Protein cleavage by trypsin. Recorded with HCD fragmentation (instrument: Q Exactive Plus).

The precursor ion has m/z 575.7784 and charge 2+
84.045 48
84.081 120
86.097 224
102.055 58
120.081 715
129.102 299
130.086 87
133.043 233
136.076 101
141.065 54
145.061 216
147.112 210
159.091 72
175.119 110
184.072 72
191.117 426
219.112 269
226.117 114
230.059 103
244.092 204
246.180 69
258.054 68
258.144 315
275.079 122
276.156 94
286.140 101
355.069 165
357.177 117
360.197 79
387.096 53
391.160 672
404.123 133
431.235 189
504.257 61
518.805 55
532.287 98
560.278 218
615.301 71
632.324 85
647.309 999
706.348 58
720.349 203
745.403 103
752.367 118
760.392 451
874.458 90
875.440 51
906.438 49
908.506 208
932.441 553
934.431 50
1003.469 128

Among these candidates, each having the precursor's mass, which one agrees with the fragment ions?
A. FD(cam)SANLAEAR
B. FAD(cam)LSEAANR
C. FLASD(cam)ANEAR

B, namely FAD(cam)LSEAANR.

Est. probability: 0.90
Assignments: y1 = 175.12; y3 = 360.20; y4 = 431.24; y5 = 560.28; y6 = 647.31; y7 = 760.39; y8 = 932.44; y9 = 1003.47; b2 = 219.11; b3 = 391.16; a2 = 191.12; internal-AD(cam) = 244.09; internal-D(cam)L-CO = 258.14; internal-D(cam)L = 286.14; internal-AD(cam)L = 357.18; immonium E-H2O = 84.05; immonium L/I = 86.10; immonium E = 102.06; immonium F = 120.08